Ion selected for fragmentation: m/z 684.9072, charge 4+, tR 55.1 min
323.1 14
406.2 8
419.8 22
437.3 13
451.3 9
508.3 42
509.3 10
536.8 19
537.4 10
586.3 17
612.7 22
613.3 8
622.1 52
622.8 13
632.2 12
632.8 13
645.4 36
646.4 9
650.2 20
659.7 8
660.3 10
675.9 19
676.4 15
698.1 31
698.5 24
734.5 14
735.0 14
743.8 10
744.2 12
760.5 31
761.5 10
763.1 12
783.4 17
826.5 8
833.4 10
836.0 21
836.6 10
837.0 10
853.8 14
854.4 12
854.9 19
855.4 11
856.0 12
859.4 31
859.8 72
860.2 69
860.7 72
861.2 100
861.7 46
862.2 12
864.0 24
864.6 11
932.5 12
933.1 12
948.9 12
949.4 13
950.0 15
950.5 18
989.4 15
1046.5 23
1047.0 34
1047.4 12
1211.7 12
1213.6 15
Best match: (+304.21)-TK(+304.21)PHVNIGTIGHIDHGK(+304.21) [firm, 99%]
Molecular formula: C104[13C]21H205N29[15N]6O32 | Calculated mass: 2735.6017 Da | Matched intensity: 33% | Bonds covered: 10 of 16 | Taxon: Streptomyces formicae | Neutral mass: 2735.600 Da | Order not fixed by the main ion series: P3-H4, N6-G11
Explained peaks:
b(12)+++	622.1
y(2)	508.3
y(3)	645.4
b(14)++	1047.0
b(14)+++	698.1
y(4)	760.5
b(11)++	864.0
b(2)++	419.8
b(4)++	536.8
y(15)++	950.5
y(12)++	783.4
b(13)++	989.4
y(5)++	437.3
b(12)++	932.5
b(16)+++	763.1
y(2) isotope	509.3
y(13)++	833.4
y(4) isotope	761.5
y(1)	451.3
y(3) isotope	646.4
b(1)	406.2
b(10)-H2O++	826.5

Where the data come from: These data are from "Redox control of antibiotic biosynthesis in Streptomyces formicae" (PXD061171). This sample is of Streptomyces formicae origin. Experimental condition: material: whole-cell biomass; medium: SFM agar; time: 5 days growth. The peptides come from proteins digested with trypsin. Instrument: Orbitrap Eclipse (fragmentation by CID). Expect fragment mass errors of up to 0.5 m/z.